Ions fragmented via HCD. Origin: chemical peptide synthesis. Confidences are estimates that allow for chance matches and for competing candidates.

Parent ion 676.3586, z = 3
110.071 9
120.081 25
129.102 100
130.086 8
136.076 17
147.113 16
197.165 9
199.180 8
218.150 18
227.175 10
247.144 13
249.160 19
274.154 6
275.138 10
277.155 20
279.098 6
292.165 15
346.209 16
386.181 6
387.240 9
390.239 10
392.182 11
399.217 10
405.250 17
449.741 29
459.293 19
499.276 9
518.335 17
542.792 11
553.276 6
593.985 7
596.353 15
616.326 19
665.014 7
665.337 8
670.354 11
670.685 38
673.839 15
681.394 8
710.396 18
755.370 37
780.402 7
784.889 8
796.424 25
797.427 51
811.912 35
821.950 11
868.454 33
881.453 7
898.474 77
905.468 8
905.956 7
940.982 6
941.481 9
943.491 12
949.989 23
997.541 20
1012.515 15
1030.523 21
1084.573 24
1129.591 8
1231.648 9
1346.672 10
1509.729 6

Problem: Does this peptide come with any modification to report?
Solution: The answer is no.

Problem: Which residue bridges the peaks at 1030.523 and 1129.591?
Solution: The spacing comes out at 99.068. That corresponds to valine (V), residue mass 99.068.

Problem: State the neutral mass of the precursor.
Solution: Subtract 1.00728 from the m/z and multiply the result by 3: 2026.054 Da.

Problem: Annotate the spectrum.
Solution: 129.102 [y1-H2O]; 898.474 [y8]; 797.427 [y7]; 670.685 [parent-NH3+++]; 755.370 [y13++]; 811.912 [y14++]; 868.454 [y15++]; 449.741 [y8++]; 796.424 [b6]; 120.081 [Imm-F]; 1084.573 [y10]; 949.989 [y16++]; 1030.523 [b8]; 277.155 [internal-YI]; 997.541 [y9]; 249.160 [internal-YI-CO]; 616.326 [y11++]; 459.293 [y4]; 218.150 [y2]; 710.396 [y6]; 136.076 [Imm-Y]; 405.250 [b3]; 518.335 [b4]; 147.113 [y1]; 346.209 [y3]; 1012.515 [b8-H2O]; 292.165 [b2]; 673.839 [y12++]; 596.353 [y5]; 943.491 [b7]; 392.182 [internal-LYD]; 542.792 [y10++]; 670.354 [parent-H2O+++]; 399.217 [y7++]; 275.138 [b2-NH3]; 1346.672 [y12]; 227.175 [internal-IL]; 390.239 [internal-YIL]; 1231.648 [y11]; 941.481 [y16-NH3++]; 110.071 [Imm-H]; 387.240 [b3-H2O]; 499.276 [y9++]; 199.180 [internal-IL-CO]; 905.468 [b15++]; 681.394 [b5]; 1129.591 [b9]; 784.889 [b13++]; 130.086 [y1-NH3]; 881.453 [y8-NH3]; 780.402 [y7-NH3]; 1509.729 [y13]; 940.982 [b16++]; 274.154 [b2-H2O]; 279.098 [internal-YD]

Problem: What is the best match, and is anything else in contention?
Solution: KYILYDFSVTSNHLQAK
Conf.: secure

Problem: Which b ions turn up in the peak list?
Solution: b2, b3, b4, b5, b6, b7, b8, b9, b13, b15 and b16.

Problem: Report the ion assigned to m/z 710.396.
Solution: The peak at m/z 710.396 belongs to y6, i.e. the last 6 residues (NHLQAK), charge 1+.